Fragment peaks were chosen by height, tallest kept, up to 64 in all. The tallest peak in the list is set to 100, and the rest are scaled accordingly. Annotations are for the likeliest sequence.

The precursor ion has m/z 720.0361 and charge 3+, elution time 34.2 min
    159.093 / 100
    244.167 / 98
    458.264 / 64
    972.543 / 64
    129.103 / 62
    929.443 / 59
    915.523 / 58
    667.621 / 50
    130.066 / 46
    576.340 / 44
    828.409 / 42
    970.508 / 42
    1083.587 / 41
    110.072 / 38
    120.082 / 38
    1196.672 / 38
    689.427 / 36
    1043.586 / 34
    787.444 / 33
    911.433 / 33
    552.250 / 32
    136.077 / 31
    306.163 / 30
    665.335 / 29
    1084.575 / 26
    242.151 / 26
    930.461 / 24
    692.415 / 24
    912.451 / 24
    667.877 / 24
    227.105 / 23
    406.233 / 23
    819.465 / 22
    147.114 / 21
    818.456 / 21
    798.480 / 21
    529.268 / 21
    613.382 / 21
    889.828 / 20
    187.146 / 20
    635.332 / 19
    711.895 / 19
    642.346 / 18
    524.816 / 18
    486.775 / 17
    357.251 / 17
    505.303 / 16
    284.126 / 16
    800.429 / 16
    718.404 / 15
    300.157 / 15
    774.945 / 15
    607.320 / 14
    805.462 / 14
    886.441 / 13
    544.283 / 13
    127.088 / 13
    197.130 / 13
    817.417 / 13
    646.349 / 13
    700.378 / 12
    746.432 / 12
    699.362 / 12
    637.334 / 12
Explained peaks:
458.264: y9 2+
972.543: y10
129.103: y1-H2O
929.443: b8
915.523: y9
576.340: y6
970.508: y18-H2O 2+
110.072: H immonium
689.427: y7
1043.586: y11
911.433: b8-H2O
552.250: b5
136.077: Y immonium
665.335: b6
242.151: AVA internal
912.451: b17 2+
227.105: PE internal
406.233: y4
147.114: y1
486.775: y10 2+
505.303: y5
284.126: GPE internal
637.334: a6
Best match: EADHVLYTWAGPEIAVASTK (confidence 98%)
PTMs: none
Chemical formula: C98H148N24O31
Mass error: +5.7 ppm
Bond coverage: 12 of 19
Precursor neutral mass: 2157.086 Da
Probable second peptide in the scan: MFLHLGGDVIIPK, charge 2, m/z 720.41; its peaks: y2 244.167, y3 357.251, b4 529.268, b5 642.346, y8 798.480

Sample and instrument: The sample was prepared from Desulfofundulus sp. TPOSR. The sample: strain: TPOSR (DSM 110707); genome: GCF_011393055.1; material: cells; treatment: lactate (20 mM) as electron donor; time: mid-exponential phase. Protein cleavage by trypsin. Which instrument and fragmentation? Orbitrap Exploris 480 and HCD.